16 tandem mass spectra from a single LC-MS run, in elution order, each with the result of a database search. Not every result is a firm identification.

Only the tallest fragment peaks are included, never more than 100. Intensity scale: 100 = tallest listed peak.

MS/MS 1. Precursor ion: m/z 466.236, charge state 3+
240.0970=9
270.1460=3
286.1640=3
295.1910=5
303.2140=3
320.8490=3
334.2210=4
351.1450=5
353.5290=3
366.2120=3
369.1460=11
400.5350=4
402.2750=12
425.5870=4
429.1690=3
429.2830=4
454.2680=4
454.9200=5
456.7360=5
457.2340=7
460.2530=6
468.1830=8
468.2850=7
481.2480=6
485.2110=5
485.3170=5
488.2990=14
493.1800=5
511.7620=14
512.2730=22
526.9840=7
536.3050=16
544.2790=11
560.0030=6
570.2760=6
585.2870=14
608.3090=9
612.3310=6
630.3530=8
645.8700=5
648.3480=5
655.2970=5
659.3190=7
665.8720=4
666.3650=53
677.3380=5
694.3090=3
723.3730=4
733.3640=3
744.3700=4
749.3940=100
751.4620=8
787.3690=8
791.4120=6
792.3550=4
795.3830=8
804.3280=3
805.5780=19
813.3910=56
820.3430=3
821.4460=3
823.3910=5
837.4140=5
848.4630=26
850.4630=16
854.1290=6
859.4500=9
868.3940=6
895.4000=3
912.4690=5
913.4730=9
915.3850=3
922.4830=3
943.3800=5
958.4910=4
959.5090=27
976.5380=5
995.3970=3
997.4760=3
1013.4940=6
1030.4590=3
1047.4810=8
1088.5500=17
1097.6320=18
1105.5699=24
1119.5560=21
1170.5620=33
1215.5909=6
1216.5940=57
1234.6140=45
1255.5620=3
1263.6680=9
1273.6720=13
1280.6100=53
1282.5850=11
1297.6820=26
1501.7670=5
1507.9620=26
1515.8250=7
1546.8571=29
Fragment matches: y2 at 303.2140; y3 at 402.2750; y7 2+ at 456.7360; y4-H2O at 485.3170; y8-H2O 2+ at 511.7620; y9 2+ at 585.2870; y5-H2O at 648.3480; y5 at 666.3650; y6-CH4SO at 749.3940; y6-H2O at 795.3830; y6 at 813.3910; y7-CH4SO at 848.4630; y7 at 912.4690; y9-CH4SO at 1105.5699; y10-NH3 at 1280.6100
Interpretation: VQEQVM[Oxidation]M[Dioxidation]TVKR (confidence 0.85)
Share of listed intensity explained: 33%

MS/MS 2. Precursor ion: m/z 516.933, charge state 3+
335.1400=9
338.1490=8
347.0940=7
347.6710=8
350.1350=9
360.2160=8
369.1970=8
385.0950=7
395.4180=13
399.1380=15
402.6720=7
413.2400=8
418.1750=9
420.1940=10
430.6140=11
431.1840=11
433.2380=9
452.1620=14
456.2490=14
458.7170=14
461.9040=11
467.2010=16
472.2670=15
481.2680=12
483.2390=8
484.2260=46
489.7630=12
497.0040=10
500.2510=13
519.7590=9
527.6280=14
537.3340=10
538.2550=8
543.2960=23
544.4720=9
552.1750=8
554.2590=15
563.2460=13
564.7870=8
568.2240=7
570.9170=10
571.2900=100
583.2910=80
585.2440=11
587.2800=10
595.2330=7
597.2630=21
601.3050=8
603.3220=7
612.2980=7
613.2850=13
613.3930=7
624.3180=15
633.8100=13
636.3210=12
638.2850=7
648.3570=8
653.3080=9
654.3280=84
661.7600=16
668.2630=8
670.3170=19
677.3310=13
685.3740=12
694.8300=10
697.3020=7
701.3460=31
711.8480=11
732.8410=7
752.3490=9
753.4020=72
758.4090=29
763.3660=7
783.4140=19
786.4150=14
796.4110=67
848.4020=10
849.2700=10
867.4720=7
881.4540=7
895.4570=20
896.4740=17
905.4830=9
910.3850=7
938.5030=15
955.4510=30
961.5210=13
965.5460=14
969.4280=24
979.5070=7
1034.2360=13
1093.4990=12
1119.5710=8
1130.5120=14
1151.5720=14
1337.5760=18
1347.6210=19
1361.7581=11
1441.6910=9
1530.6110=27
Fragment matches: y3 at 369.1970; y4-NH3 at 467.2010; b4-NH3 at 483.2390; y4 at 484.2260; y9 2+ at 489.7630; b4 at 500.2510; a5 at 543.2960; b5-NH3 at 554.2590; b5 at 571.2900; y5 at 583.2910; y12-NH3 2+ at 624.3180; y6 at 654.3280; y7 at 753.4020; b7 at 796.4110; a8 at 867.4720; y8 at 881.4540; b8 at 895.4570; y11-NH3 at 1119.5710
Interpretation: RQQSAPQVAVN[Deamidated]GHR (confidence 0.98)
Share of listed intensity explained: 38%

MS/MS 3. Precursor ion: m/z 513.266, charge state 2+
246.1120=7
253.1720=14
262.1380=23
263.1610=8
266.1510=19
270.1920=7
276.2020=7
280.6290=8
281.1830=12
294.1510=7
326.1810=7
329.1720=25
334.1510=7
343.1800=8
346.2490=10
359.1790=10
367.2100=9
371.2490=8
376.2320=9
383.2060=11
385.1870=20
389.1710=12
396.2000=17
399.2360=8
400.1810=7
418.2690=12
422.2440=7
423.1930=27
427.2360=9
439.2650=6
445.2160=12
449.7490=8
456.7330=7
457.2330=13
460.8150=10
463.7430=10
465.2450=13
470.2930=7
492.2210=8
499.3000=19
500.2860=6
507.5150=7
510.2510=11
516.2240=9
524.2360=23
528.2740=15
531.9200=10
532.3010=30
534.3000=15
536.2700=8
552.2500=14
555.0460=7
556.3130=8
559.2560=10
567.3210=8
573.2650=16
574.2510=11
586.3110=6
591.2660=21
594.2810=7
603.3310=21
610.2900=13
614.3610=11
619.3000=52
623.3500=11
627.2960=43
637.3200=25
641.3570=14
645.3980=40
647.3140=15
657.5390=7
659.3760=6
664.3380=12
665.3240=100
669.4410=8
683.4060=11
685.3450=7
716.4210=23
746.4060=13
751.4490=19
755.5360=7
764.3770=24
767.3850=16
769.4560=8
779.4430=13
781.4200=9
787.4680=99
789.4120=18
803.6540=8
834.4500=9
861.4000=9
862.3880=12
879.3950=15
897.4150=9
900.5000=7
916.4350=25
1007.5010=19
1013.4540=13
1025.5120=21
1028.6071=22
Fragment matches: y2 at 262.1380; b2 at 270.1920; b3 at 399.2360; y5 at 627.2960; b5-H2O at 647.3140; b5 at 665.3240; b6 at 764.3770; b7-H2O at 861.4000; b7-NH3 at 862.3880
Interpretation: LREEIVDK + an aluminium ion in place of three protons (+23.958 Da) (site open) (confidence 0.85)

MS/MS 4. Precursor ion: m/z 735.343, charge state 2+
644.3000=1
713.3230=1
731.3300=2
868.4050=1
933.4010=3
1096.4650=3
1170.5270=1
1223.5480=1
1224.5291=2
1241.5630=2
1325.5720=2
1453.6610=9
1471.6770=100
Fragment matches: b7-H2O at 713.3230; b7 at 731.3300; y7 at 868.4050; y10 at 1170.5270; y11-H2O at 1223.5480; y11-NH3 at 1224.5291; y11 at 1241.5630
Interpretation: EVASNTEM[Dioxidation]IQTSK (confidence 0.35)

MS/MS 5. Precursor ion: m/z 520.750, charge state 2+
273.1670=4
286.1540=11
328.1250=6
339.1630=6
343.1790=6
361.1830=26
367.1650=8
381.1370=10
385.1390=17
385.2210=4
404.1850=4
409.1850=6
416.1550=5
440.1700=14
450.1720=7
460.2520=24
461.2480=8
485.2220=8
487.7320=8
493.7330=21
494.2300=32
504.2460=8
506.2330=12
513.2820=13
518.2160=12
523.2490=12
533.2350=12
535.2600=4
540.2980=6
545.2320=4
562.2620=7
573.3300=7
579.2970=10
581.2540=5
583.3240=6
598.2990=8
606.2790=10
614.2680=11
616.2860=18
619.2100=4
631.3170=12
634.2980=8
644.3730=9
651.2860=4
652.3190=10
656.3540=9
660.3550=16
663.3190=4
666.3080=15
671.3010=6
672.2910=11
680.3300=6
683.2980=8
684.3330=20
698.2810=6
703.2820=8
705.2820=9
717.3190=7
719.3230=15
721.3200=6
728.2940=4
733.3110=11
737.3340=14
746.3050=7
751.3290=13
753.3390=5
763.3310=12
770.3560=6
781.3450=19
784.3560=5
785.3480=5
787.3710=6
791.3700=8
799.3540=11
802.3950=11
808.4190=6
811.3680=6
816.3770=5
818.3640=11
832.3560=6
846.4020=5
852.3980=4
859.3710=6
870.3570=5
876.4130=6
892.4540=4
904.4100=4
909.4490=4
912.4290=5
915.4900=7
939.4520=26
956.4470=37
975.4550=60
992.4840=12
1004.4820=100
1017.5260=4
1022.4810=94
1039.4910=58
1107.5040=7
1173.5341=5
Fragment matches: y2-H2O at 286.1540; y3-H2O at 343.1790; y3 at 361.1830; b3 at 381.1370; y4 at 460.2520; y5 at 573.3300; b5 at 581.2540; y6 at 660.3550; b6 at 680.3300; b7-H2O at 719.3230; b7 at 737.3340; y7-H2O at 781.3450; y7 at 799.3540; y8 at 912.4290
Interpretation: QLDSIVGER with an aluminium ion in place of three protons (+23.958 Da); the site is not settled (confidence 0.40)

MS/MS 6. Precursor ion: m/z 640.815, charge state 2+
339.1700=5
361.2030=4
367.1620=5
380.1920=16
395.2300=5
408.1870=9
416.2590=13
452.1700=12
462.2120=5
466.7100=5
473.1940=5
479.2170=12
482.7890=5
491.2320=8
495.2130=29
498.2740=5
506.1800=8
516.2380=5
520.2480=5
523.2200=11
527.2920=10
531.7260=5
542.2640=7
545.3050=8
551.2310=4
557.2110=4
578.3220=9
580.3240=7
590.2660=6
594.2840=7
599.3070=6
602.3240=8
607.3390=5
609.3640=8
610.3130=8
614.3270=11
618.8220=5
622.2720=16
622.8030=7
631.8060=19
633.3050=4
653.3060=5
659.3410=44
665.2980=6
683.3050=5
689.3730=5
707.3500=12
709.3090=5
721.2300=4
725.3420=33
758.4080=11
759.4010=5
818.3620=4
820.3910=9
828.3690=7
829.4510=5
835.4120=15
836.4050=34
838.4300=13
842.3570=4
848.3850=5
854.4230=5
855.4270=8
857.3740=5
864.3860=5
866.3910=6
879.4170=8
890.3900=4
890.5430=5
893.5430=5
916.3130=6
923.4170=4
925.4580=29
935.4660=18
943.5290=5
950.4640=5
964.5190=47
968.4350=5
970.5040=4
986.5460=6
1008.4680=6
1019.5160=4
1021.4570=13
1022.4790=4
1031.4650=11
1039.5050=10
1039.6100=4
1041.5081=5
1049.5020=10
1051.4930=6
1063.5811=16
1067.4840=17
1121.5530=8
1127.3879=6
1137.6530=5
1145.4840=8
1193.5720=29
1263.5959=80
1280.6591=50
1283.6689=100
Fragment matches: y4 at 416.2590; b4 at 452.1700; b5-NH3 at 506.1800; y5-H2O at 527.2920; y5 at 545.3050; a6 at 594.2840; y6 at 602.3240; b6 at 622.2720; precursor-H2O 2+ at 631.8060; y7 at 659.3410; y8 at 758.4080; y9 at 829.4510; y10 at 968.4350; b11-H2O at 1031.4650; b11 at 1049.5020
Interpretation: VNVDAVGGEALGR, carrying an aluminium ion in place of three protons (+23.958 Da) at an undetermined site (confidence 0.90)

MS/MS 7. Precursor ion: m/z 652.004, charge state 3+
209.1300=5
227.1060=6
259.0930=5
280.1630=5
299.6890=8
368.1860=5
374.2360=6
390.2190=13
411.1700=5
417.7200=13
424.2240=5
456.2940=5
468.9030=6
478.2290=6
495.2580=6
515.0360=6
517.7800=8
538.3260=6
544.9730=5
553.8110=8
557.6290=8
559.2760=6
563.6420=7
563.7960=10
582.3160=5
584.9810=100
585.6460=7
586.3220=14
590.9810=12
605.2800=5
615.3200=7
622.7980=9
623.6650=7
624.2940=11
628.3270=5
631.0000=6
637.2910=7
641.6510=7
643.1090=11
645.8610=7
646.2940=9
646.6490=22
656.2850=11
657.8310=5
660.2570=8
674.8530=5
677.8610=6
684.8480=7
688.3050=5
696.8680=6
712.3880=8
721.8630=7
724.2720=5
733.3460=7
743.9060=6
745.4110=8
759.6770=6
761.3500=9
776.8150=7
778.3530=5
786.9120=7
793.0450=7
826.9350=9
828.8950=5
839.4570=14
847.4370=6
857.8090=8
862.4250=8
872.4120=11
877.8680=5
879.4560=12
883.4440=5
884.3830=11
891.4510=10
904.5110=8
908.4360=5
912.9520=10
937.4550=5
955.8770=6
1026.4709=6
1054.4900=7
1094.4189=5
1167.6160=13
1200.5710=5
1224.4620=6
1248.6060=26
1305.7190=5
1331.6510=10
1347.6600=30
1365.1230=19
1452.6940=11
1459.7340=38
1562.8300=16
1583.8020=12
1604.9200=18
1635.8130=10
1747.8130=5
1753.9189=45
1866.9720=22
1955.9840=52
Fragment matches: b5-NH3 at 478.2290; b5 at 495.2580; y16 3+ at 584.9810; y5 at 586.3220; y11 2+ at 624.2940; b13 2+ at 684.8480; y13-NH3 2+ at 721.8630; y6 at 733.3460; y14 2+ at 786.9120; y15-NH3 2+ at 826.9350; b16 2+ at 847.4370; b9-NH3 at 862.4250; b9 at 879.4560; y13 at 1459.7340; y17 at 1866.9720
Interpretation: SNT[Dehydrated]PILVDGKDVM[Oxidation]PEVNK (confidence 0.15); else S[Dehydrated]NTPILVDGKDVM[Oxidation]PEVNK (confidence 0.10)

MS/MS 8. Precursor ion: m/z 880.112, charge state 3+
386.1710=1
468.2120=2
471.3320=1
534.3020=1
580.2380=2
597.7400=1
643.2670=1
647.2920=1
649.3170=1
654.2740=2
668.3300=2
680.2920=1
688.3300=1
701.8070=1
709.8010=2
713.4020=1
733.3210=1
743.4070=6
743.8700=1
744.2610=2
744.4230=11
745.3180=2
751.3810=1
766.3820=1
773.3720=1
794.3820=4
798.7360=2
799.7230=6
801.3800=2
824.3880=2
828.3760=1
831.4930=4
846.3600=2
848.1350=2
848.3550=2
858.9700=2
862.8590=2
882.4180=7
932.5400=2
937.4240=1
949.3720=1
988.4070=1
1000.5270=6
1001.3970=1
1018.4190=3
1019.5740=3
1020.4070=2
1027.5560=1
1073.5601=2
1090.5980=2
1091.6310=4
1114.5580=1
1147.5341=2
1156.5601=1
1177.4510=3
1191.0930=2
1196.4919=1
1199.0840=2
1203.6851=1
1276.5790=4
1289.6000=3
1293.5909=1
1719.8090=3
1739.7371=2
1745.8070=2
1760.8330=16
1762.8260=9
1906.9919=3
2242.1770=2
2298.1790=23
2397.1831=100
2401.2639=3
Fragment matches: y4 at 471.3320; b7 at 733.3210; y24 3+ at 799.7230; y8 at 831.4930; y9 at 932.5400; y10 at 1019.5740; y11 at 1090.5980; y24 2+ at 1199.0840; y12 at 1203.6851; y24 at 2397.1831
Interpretation: LQPGGS[Phospho]LNANTSNTIASTSATTPVKK (confidence 0.45); else LQPGGSLNANTS[Phospho]NTIASTSATTPVKK (confidence 0.20); else LQPGGSLNANTSNT[Phospho]IASTSATTPVKK (confidence 0.10); else LQPGGSLNANT[Phospho]SNTIASTSATTPVKK (confidence 0.10)

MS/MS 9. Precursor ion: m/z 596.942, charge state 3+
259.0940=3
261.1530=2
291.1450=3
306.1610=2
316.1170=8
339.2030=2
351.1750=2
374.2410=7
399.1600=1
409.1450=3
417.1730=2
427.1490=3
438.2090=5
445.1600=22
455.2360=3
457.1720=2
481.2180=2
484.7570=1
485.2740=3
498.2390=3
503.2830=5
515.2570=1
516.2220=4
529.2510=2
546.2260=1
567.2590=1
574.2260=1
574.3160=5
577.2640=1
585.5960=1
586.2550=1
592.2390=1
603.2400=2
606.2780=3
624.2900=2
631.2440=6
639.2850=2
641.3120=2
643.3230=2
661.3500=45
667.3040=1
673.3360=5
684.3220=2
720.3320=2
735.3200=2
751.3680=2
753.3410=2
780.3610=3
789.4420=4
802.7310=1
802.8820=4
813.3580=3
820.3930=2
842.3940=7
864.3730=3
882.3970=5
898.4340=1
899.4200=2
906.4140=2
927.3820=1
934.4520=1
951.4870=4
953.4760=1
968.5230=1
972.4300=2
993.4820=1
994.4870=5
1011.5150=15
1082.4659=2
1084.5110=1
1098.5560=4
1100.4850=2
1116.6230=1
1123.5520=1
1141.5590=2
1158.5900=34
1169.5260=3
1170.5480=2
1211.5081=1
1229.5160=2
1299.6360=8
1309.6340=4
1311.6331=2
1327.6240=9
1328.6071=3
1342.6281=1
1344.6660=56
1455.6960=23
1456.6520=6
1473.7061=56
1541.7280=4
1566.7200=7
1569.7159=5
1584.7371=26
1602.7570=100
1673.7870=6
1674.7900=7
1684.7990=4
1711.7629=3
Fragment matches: no ion series assigned
Interpretation: no peptide assigned

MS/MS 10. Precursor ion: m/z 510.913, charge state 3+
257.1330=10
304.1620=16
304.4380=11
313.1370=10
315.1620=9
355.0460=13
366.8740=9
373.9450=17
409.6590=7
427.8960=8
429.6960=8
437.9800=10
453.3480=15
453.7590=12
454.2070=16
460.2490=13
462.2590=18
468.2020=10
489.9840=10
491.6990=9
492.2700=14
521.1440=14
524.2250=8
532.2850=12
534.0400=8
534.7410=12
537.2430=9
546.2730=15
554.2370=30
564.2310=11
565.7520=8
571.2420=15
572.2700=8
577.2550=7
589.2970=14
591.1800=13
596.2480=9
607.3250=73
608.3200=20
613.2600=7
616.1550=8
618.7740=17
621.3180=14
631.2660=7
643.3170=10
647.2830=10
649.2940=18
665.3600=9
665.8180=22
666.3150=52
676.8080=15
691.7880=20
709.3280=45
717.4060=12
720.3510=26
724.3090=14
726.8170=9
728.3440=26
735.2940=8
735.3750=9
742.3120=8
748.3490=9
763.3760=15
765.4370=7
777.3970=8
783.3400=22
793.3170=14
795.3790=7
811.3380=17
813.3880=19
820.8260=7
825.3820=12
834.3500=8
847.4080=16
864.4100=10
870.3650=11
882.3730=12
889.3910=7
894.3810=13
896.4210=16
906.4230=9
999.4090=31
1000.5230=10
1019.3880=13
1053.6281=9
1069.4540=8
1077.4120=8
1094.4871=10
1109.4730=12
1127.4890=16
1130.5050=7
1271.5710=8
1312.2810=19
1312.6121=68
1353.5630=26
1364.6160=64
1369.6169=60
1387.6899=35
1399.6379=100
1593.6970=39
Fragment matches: y5 2+ at 304.1620; y3-NH3 at 315.1620; y4 at 460.2490; y9 2+ at 565.7520; y5 at 607.3250; y11 2+ at 665.8180; y12 2+ at 709.3280; y6 at 735.3750; y7-NH3 at 847.4080; y7 at 864.4100; b8-H2O at 906.4230; y8-H2O at 999.4090; y9 at 1130.5050; y11-H2O at 1312.6121; y12-H2O at 1399.6379
Interpretation: ISSLLEEQFQQGK + an aluminium ion in place of three protons (+23.958 Da) (site open) (confidence 0.90)

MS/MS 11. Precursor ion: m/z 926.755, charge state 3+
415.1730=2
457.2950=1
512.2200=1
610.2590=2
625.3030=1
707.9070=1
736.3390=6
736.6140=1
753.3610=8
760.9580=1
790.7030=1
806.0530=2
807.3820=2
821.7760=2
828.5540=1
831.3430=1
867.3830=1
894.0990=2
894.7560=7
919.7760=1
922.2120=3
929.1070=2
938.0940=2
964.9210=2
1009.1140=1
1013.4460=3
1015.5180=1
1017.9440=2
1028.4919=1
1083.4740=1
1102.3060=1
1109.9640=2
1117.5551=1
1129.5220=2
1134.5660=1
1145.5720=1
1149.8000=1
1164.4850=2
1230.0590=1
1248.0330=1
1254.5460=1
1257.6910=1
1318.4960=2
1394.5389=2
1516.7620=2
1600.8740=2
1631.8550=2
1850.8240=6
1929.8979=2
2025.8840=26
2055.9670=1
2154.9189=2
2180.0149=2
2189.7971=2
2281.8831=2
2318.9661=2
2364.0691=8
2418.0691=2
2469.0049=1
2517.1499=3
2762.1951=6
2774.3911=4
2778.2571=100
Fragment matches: b4 at 415.1730; b5 at 512.2200; y10 2+ at 610.2590; b6 at 625.3030; b7-NH3 at 736.3390; b7 at 753.3610; precursor-H3PO4 3+ at 894.0990; y17 2+ at 964.9210; y18 2+ at 1013.4460; y19-H3PO4 2+ at 1028.4919; y18 at 2025.8840; y19-H3PO4 at 2055.9670; y21 at 2364.0691; y23-H2O at 2517.1499; precursor at 2778.2571
Interpretation: WGGNPLQPPTTPSPEPEPEPDGRS[Phospho]R (confidence 0.70); else WGGNPLQPPTTPS[Phospho]PEPEPEPDGRSR (confidence 0.05)

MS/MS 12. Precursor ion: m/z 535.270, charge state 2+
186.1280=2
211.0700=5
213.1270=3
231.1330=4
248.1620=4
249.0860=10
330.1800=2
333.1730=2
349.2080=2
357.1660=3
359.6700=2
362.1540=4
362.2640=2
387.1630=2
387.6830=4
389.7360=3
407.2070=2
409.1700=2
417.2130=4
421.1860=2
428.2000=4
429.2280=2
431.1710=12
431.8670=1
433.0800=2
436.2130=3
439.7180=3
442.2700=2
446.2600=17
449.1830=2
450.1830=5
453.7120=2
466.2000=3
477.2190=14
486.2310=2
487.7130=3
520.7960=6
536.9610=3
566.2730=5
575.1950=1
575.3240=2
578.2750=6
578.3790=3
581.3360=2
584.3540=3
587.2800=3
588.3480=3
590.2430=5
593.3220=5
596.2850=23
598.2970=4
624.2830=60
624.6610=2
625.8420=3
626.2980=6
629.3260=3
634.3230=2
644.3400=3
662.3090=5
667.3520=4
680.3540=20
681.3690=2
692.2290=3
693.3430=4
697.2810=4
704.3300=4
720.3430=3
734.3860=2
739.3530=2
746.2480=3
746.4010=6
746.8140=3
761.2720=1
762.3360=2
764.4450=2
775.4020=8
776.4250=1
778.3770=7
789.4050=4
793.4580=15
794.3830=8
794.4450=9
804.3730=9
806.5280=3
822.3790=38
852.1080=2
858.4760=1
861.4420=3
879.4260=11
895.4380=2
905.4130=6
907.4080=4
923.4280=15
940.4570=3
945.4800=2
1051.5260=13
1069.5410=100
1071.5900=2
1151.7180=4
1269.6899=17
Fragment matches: no ion series assigned
Interpretation: none found

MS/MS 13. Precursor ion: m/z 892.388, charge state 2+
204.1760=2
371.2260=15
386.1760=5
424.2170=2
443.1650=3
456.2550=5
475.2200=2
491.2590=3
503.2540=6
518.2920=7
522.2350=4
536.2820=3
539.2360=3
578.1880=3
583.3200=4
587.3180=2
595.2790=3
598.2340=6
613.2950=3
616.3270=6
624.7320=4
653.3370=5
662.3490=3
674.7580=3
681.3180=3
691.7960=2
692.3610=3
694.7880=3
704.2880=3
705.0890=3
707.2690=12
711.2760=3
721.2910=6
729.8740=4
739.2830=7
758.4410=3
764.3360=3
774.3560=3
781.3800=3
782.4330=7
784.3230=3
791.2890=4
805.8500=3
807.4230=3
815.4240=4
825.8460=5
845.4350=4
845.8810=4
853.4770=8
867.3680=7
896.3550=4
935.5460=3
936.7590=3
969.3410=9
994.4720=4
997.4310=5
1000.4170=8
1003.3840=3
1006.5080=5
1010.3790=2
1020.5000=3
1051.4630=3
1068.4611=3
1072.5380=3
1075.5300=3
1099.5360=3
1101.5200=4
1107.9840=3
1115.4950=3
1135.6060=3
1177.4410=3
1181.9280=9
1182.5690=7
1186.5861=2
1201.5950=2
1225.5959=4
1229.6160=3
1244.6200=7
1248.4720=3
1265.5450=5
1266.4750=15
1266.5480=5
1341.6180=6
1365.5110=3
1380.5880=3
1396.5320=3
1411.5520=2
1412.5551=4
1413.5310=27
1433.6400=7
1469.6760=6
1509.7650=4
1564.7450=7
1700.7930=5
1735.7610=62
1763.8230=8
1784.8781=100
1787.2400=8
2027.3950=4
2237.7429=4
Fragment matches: y4 at 371.2260; y5 at 518.2920; b8 at 739.2830; y8 at 815.4240; b10 at 969.3410; b12-H2O at 1177.4410; b13-H2O at 1248.4720; y12-H2O at 1265.5450; b13 at 1266.4750; y12-H2O M+1 at 1266.5480; y13 at 1380.5880; b14 at 1413.5310; y14-H2O at 1433.6400
Interpretation: SSASAPDVDDPEAFPALA and an aluminium ion in place of three protons (+23.958 Da), position not fixed by the fragments (confidence 0.40)

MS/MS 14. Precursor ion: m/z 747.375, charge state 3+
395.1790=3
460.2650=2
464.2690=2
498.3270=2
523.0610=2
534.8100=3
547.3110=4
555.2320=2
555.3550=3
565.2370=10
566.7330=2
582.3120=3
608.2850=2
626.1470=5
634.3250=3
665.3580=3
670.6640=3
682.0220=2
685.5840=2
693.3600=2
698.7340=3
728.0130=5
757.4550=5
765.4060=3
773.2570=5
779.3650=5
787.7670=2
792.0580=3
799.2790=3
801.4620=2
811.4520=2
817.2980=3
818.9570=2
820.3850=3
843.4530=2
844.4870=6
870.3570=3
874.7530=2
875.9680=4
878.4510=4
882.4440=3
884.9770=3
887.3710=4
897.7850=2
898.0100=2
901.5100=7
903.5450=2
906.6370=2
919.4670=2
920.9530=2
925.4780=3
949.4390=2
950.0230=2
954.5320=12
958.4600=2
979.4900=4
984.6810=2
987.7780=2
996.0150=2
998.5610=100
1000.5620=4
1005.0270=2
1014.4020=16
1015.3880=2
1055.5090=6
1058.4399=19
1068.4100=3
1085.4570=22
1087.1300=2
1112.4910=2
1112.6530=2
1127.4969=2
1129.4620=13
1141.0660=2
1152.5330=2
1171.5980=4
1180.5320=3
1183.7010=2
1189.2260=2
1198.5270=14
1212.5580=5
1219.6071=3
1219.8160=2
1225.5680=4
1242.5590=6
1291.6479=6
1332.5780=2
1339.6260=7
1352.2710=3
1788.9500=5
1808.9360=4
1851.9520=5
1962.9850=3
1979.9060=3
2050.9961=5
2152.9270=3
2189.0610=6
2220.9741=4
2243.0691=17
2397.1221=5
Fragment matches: y7 at 757.4550; b8-H2O at 799.2790; b8 at 817.2980; y8 at 844.4870; y9 at 901.5100; y10 at 998.5610; b10 at 1058.4399; b11 at 1129.4620; b12 at 1242.5590; b13 at 1339.6260; y19-H2O at 1962.9850
Interpretation: STAEGEAFIQALPGSGTTPLLR, carrying an aluminium ion in place of three protons (+23.958 Da) at an undetermined site (confidence 0.40)

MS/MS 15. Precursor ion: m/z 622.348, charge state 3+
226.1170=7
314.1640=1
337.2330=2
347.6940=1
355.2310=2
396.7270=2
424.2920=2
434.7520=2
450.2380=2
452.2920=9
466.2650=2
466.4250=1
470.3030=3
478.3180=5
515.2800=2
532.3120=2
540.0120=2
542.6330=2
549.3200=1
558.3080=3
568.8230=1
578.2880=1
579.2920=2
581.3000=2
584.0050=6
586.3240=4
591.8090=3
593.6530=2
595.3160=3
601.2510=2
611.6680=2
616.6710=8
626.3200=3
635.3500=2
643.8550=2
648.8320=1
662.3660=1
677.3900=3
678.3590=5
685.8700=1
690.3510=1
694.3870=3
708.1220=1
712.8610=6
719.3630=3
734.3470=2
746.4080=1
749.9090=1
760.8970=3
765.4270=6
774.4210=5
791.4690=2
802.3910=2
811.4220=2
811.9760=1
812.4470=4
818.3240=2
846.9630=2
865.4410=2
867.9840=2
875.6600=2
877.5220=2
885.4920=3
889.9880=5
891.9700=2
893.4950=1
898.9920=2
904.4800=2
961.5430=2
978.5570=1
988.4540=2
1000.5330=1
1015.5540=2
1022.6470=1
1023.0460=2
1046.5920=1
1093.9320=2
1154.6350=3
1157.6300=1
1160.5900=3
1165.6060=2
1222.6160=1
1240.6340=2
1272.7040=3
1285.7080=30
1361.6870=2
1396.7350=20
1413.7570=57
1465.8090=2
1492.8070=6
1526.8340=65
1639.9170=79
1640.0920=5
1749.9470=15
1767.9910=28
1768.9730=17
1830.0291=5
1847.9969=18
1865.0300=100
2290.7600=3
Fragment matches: b2 at 226.1170; internal QLL at 355.2310; a4 at 424.2920; b4 at 452.2920; y4 at 549.3200; y10 2+ at 586.3240; precursor-NH3 3+ at 616.6710; y5 at 678.3590; b6 at 694.3870; y6-NH3 at 774.4210; b8 at 904.4800; y8 at 961.5430; y10-NH3 at 1154.6350; y11 at 1285.7080; y12-NH3 at 1396.7350; y12 at 1413.7570; y13 at 1526.8340; y14 at 1639.9170; y15-H2O at 1749.9470; y15 at 1767.9910; precursor at 1865.0300
Interpretation: PQLLQNIN[Ammonia-loss]GIIEAFRR (confidence 0.70)

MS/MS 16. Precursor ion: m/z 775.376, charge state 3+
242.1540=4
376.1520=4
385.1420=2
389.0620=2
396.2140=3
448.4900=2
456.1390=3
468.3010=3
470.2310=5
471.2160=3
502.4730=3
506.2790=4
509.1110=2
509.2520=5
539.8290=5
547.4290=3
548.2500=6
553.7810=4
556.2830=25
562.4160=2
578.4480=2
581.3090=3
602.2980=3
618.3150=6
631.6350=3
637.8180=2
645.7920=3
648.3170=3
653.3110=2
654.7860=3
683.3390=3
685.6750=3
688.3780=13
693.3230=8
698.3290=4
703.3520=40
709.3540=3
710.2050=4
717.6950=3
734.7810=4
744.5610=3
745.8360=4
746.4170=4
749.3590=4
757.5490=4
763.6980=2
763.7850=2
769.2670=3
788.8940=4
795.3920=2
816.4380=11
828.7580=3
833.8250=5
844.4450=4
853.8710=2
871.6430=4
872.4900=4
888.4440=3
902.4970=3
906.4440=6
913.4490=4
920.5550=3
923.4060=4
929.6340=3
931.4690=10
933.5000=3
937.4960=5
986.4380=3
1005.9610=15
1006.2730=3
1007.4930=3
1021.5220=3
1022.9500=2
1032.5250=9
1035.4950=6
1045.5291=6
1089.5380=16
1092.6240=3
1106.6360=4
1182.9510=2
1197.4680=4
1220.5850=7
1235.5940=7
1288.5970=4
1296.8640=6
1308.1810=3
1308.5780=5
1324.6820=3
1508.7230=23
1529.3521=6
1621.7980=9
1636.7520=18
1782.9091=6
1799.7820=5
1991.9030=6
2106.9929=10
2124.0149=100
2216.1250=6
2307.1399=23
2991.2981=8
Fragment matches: b9 2+ at 553.7810; y4 at 556.2830; b10 2+ at 618.3150; b11-H2O 2+ at 637.8180; y11 2+ at 653.3110; b5 at 688.3780; y5 at 703.3520; b13-H2O 2+ at 745.8360; y6 at 816.4380; y7-H2O at 913.4490; y7 at 931.4690; y16 2+ at 1005.9610; y8 at 1032.5250; y9 at 1089.5380; b10 at 1235.5940; y11-NH3 at 1288.5970; b13 at 1508.7230; b14 at 1621.7980; y14 at 1636.7520; y17-NH3 at 2106.9929; y17 at 2124.0149
Interpretation: SIIW[Dioxidation]RPSFSEGTDLFSFFR (confidence 0.85)
Share of listed intensity explained: 51%

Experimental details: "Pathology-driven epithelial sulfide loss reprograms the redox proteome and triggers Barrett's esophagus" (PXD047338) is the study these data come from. Sample from Homo sapiens. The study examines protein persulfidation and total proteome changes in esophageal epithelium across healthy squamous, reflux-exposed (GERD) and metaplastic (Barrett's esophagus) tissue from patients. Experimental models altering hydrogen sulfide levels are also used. Protease: trypsin. The instrument in this experiment was timsTOF Pro 2.